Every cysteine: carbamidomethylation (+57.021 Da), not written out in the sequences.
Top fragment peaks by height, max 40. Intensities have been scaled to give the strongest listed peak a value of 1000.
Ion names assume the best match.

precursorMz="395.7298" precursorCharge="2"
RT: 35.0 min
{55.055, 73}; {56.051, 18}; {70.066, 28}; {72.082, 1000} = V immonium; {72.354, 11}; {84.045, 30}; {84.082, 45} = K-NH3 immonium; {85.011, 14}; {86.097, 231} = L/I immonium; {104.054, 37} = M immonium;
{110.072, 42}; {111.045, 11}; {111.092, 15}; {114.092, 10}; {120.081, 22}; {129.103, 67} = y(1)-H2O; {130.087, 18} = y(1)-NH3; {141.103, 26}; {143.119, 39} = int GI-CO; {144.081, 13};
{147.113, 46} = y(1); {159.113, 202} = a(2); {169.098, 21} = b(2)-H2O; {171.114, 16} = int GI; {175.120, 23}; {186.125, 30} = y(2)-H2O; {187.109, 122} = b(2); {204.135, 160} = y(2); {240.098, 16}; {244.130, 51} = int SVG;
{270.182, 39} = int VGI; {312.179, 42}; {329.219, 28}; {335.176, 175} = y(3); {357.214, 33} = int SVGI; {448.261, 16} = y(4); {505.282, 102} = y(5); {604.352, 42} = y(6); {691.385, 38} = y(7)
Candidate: VSVGIMGK (confidence 0.99)
Chemical formula: C34H63N9O10S | Error: +4.0 ppm | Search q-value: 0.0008 | Protein's organism: Kuenenia stuttgartiensis | Measured neutral mass: 789.445 Da | Order not fixed by the main ion series: none

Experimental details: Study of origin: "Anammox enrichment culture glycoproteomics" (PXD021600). The study covers Candidatus Kuenenia stuttgartensis and Candidatus Brocadia sapporoensis. Sample conditions: material: enrichment culture biomass. Cleaved with trypsin. Spectra were recorded on Q Exactive using HCD fragmentation.